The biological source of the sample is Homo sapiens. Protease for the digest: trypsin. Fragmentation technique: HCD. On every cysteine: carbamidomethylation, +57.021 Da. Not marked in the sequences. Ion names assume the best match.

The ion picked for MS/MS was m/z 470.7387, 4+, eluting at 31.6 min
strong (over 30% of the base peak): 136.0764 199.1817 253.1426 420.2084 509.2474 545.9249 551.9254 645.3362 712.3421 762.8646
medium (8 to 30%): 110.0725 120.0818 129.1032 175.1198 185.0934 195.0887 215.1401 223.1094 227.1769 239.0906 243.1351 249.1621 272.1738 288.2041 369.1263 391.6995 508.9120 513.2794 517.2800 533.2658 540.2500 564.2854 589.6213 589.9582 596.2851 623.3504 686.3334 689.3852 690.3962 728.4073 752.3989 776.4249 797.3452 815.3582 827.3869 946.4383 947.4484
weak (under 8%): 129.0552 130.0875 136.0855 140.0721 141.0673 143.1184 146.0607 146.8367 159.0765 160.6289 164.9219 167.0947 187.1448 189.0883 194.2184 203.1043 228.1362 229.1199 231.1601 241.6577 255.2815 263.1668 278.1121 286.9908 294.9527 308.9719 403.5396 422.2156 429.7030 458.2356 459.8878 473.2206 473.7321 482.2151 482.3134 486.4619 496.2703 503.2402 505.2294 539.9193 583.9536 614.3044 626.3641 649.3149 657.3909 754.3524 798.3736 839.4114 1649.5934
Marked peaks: 175.1198 y1+ +R, 288.2041 y2+ +L, 517.2800 y4+ +NN[+0.9840], 645.3362 y5+ +Q, 391.6995 y6++ +H, 839.4114 y7+ +G, 420.2084 y7++, 712.3421 y12++, 762.8646 y13++ +T, 508.9120 y13+++, 827.3869 y14++ +E, 551.9254 y14+++, 589.6213 y15+++ +L, 227.1769 b2+ +LL, 754.3524 y13-NH3++, 199.1817 a2+, 110.0725 imm(H), 509.2474 y13+++ 13C, 589.9582 y15+++ 13C
Likeliest peptide: LLETTDRPDGHQNN[+0.9840]LR [likely] / LLETTDRPDGHQN[+0.9840]NLR [long shot]
The site of the modification is ambiguous.
Protein: Importin subunit beta-1 (KPNB1, Q14974)
Protein positions: 510-525
Organism: Homo sapiens
Precursor neutral mass: 1878.926 Da